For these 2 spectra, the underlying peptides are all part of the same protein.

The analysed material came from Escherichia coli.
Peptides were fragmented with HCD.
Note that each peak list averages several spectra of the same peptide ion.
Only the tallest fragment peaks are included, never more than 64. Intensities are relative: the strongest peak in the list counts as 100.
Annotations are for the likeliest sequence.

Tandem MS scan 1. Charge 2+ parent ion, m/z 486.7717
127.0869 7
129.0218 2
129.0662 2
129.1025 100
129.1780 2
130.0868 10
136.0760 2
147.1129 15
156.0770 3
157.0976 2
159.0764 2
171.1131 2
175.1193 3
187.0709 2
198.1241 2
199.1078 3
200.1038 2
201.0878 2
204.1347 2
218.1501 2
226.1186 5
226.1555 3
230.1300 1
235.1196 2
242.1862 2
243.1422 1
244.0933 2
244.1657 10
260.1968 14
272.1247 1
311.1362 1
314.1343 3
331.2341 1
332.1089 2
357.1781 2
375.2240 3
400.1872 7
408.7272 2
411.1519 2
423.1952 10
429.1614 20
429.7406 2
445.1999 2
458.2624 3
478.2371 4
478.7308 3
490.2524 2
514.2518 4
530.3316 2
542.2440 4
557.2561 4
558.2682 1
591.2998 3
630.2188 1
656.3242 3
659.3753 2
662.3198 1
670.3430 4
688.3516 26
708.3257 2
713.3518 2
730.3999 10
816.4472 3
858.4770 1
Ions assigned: 129.1025 (a2), 130.0868 (y1-NH3), 147.1129 (y1), 157.0976 (b2), 171.1131 (int(PT-CO)), 199.1078 (int(PT)), 226.1555 (int(KP)), 242.1862 (y2-H2O), 260.1968 (y2), 314.1343 (int(PTD)), 332.1089 (int(TDD)), 357.1781 (b7²⁺), 375.2240 (y3), 408.7272 (y7²⁺), 429.1614 (int(PTDD)), 445.1999 (int(TDDL)), 458.2624 (y8²⁺), 490.2524 (y4), 542.2440 (int(PTDDL)), 591.2998 (y5), 670.3430 (y6-H2O), 688.3516 (y6), 713.3518 (b7), 816.4472 (y7)
Suggested sequence: GVKPTDDLK [confident]

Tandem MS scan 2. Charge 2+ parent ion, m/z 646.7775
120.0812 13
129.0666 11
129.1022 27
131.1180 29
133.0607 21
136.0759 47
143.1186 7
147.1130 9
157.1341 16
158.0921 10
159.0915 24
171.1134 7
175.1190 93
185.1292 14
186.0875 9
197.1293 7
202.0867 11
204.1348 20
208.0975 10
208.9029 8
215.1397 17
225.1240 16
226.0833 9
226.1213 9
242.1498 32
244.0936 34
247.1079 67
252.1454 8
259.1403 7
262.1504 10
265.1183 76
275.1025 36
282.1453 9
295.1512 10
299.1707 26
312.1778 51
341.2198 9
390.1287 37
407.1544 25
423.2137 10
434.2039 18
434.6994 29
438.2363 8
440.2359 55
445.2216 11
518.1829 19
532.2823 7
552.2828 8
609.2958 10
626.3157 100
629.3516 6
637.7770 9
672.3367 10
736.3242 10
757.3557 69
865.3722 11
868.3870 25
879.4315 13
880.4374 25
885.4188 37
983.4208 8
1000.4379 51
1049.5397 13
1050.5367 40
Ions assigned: 136.0759 (immonium Y), 158.0921 (y1-NH3), 159.0915 (immonium W), 175.1190 (y1), 244.0936 (int(DQ)), 265.1183 (a2), 275.1025 (b2-H2O), 295.1512 (y2-NH3), 312.1778 (y2), 390.1287 (b3-H2O), 407.1544 (int(YDQ)), 423.2137 (y3-NH3), 434.6994 (y6-NH3²⁺), 440.2359 (y3), 518.1829 (b4-H2O), 626.3157 (y4), 637.7770 (prec-H2O²⁺), 757.3557 (y5), 868.3870 (y6-NH3), 885.4188 (y6), 983.4208 (y7-NH3), 1000.4379 (y7)
Suggested sequence: EYDQMWQHR [confident]

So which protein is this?
Curved DNA-binding protein (cbpA, P36659).

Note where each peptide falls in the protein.
GVKPTDDLK (11-19), EYDQMWQHR (64-72).

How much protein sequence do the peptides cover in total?
18 out of 306 residues (6%).